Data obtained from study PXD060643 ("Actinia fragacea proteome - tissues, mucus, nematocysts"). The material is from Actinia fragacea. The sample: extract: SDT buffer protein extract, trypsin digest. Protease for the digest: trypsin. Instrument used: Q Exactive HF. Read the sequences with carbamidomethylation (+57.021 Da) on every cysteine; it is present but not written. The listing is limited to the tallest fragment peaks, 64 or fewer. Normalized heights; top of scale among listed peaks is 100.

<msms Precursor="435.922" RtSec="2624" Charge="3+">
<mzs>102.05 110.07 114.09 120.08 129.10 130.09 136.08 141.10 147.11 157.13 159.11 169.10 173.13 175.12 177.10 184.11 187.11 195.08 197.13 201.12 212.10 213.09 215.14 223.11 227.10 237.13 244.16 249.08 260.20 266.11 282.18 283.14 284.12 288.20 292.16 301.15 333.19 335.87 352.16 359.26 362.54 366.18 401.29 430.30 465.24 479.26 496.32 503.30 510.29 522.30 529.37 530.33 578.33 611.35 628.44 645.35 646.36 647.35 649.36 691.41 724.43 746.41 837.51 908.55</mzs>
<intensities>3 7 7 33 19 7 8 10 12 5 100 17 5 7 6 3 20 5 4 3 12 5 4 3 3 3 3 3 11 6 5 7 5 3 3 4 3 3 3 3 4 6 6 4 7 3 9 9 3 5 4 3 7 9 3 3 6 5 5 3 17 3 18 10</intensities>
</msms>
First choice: SVNPAILDHVLK, probability 99%
Modified residues: none | Molecular formula: C59H100N16O17 | Monoisotopic mass: 1304.7452 Da | Explained intensity: 64% | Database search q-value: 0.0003 | Order not shown by the fragments: S1-V2
Fragment matches: 110.07 = imm H | 129.10 = y1-H2O | 130.09 = y1-NH3 | 147.11 = y1 | 159.11 = a2 | 169.10 = b2-H2O | 184.11 = internal NP-CO | 187.11 = b2 | 212.10 = internal NP | 237.13 = internal HV | 260.20 = y2 | 282.18 = internal PAI | 283.14 = b3-H2O | 284.12 = b3-NH3 | 301.15 = b3 | 335.87 = y9+++ | 352.16 = internal DHV | 359.26 = y3 | 366.18 = internal LDH | 465.24 = b9-H2O++ | 479.26 = internal ILDH | 496.32 = y4 | 503.30 = y9++ | 510.29 = internal PAILD | 611.35 = y5 | 647.35 = internal PAILDH | 724.43 = y6 | 837.51 = y7 | 908.55 = y8